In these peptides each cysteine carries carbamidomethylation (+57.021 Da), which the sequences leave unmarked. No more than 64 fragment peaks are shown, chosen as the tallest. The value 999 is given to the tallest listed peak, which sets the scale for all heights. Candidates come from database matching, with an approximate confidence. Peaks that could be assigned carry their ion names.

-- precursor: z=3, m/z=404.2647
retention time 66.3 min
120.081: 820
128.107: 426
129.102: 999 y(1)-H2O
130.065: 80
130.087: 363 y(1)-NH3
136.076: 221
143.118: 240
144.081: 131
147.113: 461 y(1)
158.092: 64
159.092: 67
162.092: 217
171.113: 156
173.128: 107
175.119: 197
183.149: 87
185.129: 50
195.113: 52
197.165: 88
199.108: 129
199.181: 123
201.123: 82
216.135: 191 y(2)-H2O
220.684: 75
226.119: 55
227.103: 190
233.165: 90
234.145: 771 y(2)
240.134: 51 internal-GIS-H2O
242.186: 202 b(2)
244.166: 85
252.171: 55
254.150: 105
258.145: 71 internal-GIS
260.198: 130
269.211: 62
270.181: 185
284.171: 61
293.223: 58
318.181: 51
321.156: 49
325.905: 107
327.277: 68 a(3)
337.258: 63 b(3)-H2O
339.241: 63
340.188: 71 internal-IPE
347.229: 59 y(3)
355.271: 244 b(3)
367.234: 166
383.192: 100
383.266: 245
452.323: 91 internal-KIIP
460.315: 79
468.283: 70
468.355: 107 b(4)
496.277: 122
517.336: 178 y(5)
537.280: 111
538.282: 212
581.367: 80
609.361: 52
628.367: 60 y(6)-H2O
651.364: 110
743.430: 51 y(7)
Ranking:
1. IKIIPELGISK (confident)
Formula: C57H103N13O15; Calculated monoisotopic mass: 1209.7697 Da; Precursor mass error: +2.2 ppm; Bond coverage: 7 of 10; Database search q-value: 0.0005; Protein match: Adenosine/AMP deaminase family protein (TDE_0188, Q73RA3); Organism: Treponema denticola; Precursor neutral mass: 1209.772 Da; Residues the ladder does not order: I1-K2, P5-E6, L7-G8

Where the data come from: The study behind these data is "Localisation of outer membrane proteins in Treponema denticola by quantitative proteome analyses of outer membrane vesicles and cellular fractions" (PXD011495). The sample is from Treponema denticola ATCC 35405. Conditions of this sample: strain: ATCC 35405. Digestion: trypsin. These are HCD spectra acquired on Q Exactive.